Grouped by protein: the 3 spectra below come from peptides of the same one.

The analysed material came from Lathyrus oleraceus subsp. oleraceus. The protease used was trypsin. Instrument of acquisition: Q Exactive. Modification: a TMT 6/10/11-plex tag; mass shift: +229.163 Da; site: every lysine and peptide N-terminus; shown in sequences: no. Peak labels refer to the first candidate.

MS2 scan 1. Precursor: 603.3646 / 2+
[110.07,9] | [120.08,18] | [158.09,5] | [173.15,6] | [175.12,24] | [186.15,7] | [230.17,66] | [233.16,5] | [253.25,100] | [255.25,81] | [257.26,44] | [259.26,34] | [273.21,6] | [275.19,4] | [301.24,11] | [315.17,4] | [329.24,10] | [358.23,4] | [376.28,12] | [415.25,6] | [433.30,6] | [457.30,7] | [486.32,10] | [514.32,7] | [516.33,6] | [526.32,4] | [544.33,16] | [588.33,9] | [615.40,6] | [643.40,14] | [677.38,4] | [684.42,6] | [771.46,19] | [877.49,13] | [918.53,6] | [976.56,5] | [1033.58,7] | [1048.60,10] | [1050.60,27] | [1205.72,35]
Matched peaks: {"175.12": "y1 +R", "877.49": "y7", "329.24": "b1 +V", "457.30": "b2 +Q", "544.33": "b3 +S", "643.40": "b4 +V", "771.46": "b5 +Q", "918.53": "b6 +F", "158.09": "y1-NH3", "526.32": "b3-H2O", "301.24": "a1", "516.33": "a3", "615.40": "a4", "1205.72": "parent", "315.17": "internal-QSV", "120.08": "imm F", "230.17": "whole tag"}
Plausible peptides:
1) VQSVQFIR: 0.99

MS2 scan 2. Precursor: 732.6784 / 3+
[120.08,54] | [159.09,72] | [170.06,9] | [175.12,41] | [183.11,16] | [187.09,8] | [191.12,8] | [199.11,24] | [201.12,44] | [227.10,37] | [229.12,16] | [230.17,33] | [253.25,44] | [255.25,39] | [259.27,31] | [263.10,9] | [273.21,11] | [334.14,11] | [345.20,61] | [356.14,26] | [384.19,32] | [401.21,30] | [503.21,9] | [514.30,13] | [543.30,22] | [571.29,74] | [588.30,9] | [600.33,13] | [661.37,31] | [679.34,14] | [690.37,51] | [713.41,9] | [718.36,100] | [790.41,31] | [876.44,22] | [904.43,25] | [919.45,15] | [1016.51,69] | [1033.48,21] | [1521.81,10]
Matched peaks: {"175.12": "y1 +R", "401.21": "y3 +PE", "514.30": "y4 +L", "661.37": "y5 +F", "790.41": "y6 +E", "919.45": "y7 +E", "1016.51": "y8 +P", "345.20": "b1 +D", "571.29": "b3 +PE", "718.36": "b4 +F", "1033.48": "b6 +WE", "384.19": "y3-NH3", "543.30": "a3", "690.37": "a4", "199.11": "internal-PE-CO", "227.10": "internal-PE", "356.14": "internal-PEE", "503.21": "internal-PEEF", "120.08": "imm F", "159.09": "imm W", "230.17": "whole tag"}
Plausible peptides:
1) DPEFWEM(ox)PEEFLPER: 0.99

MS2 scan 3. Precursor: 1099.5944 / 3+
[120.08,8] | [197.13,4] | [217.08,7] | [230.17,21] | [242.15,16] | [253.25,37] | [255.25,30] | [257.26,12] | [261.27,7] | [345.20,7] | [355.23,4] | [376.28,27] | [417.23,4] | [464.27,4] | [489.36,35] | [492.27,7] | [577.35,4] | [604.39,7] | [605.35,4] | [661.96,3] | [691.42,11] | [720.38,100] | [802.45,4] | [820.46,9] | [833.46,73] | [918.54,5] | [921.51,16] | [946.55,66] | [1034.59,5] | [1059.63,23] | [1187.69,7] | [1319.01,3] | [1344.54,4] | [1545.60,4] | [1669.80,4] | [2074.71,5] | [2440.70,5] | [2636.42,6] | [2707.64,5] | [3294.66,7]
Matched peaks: {"376.28": "y1 +K", "489.36": "y2 +L", "604.39": "y3 +D", "691.42": "y4 +S", "820.46": "y5 +E", "921.51": "y6 +T", "1034.59": "y7 +L", "345.20": "b1 +D", "492.27": "b2 +F", "605.35": "b3 +L", "720.38": "b4 +D", "833.46": "b5 +I", "946.55": "b6 +L", "1059.63": "b7 +L", "1187.69": "b8 +Q", "802.45": "y5-H2O", "464.27": "a2", "577.35": "a3", "217.08": "internal-SE", "242.15": "internal-LQ", "355.23": "internal-LLQ", "120.08": "imm F", "230.17": "whole tag"}
Plausible peptides:
1) DFLDILLQLQADGLSEFDLTESDLK: 0.99

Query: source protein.
Cytochrome P450 71A1 (KIW84_053466, A0A9D4WSV0, Pisum sativum).

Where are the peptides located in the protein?
VQSVQFIR (80-87), DFLDILLQLQADGLSEFDLTESDLK (206-230), DPEFWEMPEEFLPER (339-353).

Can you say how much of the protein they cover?
That is 48 of 442 residues, so 11%.